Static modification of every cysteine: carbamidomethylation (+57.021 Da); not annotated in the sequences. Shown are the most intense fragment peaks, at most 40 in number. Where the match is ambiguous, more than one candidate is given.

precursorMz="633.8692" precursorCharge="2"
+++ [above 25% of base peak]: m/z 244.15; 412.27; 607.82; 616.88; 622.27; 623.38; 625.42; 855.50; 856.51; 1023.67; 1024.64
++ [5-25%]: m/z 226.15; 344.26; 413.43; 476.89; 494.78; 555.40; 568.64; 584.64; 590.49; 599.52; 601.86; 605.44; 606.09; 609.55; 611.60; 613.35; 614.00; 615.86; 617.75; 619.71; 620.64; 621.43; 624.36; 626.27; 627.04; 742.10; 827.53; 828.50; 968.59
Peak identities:
mz,ion
244.15,y2
412.27,y4
968.59,y10
590.49,b6
344.26,b7++
855.50,b9
1023.67,b11
226.15,y2-H2O
827.53,a9
413.43,y4 13C
856.51,b9 13C
1024.64,b11 13C
Plausible peptides:
* RAAPPPPPAPAPK (firm)
Modifications: none
Molecular formula: C59H95N17O14
Bonds covered: 5 of 12
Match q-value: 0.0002
Neutral mass: 1265.724 Da

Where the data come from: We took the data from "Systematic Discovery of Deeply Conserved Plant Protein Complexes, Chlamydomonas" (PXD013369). The sample analysed here came from Chlamydomonas reinhardtii. The sample: run type: fraction series; strain: UTEX 2337 (cell wall-less); material: whole cells; extract: nuclear extract (CelLytic PN kit); method: size exclusion fractionation (BioSep-SEC-s4000), Orbitrap Fusion; fraction: 27. The sample was digested using trypsin. Expect fragment mass errors of up to 0.5 m/z.